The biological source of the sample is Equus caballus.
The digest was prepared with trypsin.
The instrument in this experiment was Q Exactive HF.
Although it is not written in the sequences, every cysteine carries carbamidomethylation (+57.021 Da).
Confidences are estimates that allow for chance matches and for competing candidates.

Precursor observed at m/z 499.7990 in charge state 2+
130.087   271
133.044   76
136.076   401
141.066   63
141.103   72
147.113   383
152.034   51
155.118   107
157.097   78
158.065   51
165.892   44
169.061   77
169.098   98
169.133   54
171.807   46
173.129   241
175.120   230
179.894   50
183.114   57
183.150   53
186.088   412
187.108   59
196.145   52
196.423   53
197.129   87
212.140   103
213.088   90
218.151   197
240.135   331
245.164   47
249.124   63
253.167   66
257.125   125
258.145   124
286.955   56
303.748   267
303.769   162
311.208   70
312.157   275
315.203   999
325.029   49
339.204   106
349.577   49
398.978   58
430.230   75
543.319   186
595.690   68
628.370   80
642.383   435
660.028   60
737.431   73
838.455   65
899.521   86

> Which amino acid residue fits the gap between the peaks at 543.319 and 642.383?
The peaks are 99.064 apart, matching valine (V) with residue mass 99.068.

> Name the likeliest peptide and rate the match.
VGTVVLDPAK [99%]

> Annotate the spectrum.
y_1-NH3 = 130.09, internal PA-CO = 141.10, y_1 = 147.11, b_2 = 157.10, internal PA = 169.10, internal DP = 213.09, y_2 = 218.15, b_3-H2O = 240.14, b_3 = 258.15, y_3 = 315.20, b_4-H2O = 339.20, y_4 = 430.23, y_5 = 543.32, y_6 = 642.38, y_9 = 899.52